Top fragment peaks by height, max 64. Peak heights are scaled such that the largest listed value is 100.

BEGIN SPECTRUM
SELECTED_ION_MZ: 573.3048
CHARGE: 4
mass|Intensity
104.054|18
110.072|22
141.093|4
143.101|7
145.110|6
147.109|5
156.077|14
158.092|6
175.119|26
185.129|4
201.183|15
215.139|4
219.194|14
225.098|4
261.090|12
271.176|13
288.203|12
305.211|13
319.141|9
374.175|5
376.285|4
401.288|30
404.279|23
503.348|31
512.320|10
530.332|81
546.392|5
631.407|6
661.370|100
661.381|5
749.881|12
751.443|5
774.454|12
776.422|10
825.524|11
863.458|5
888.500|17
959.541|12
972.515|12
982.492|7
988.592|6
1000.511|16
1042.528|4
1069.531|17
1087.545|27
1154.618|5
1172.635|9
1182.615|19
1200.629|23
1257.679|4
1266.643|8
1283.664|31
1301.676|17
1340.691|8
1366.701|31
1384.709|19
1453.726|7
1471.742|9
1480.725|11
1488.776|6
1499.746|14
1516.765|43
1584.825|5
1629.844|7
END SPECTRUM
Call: NNK(itraq8)DSHSLTTNIMEILR (99%)
Chemical formula: C89[13C]7H164N29[15N]O32S
Mass error: -6.7 ppm
Backbone bonds with an ion: 13 of 16
Protein match: Fibrinogen alpha chain (FGA, P02671)
Residues whose order the peaks leave open: N1-D4
Interpreted peaks: imm. M (104.054), imm. H (110.072), y1-NH3 (158.092), y1 (175.119), int(LT) (215.139), int(SH) (225.098), int(ME) (261.090), y2-NH3 (271.176), y2 (288.203), whole tag (305.211), int(IME) (374.175), y3 (401.288), y4-H2O (512.320), y4 (530.332), y5 (661.370), b11-H2O++ (749.881), y6 (774.454), b4 (776.422), b5 (863.458), y7 (888.500), y8-NH3 (972.515), b6 (1000.511), b7-H2O (1069.531), b7 (1087.545), a8 (1172.635), b8-H2O (1182.615), b8 (1200.629), b9-H2O (1283.664), b9 (1301.676), b10-H2O (1384.709), a11 (1488.776), b11-NH3 (1499.746), b11 (1516.765), b12 (1629.844)

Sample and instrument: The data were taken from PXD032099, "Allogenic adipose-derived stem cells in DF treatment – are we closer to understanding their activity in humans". Sample: Homo sapiens. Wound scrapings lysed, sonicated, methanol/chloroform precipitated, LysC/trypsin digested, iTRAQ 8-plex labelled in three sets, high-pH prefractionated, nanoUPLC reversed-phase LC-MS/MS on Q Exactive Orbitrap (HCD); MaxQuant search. Sample details: material: wound scraping; clinical group: neuropathic diabetic foot ulcer. The proteins underwent trypsin digestion. The mass spectrometer used for acquisition was Q Exactive. The software merged each recognised isotope cluster into one peak at charge 1.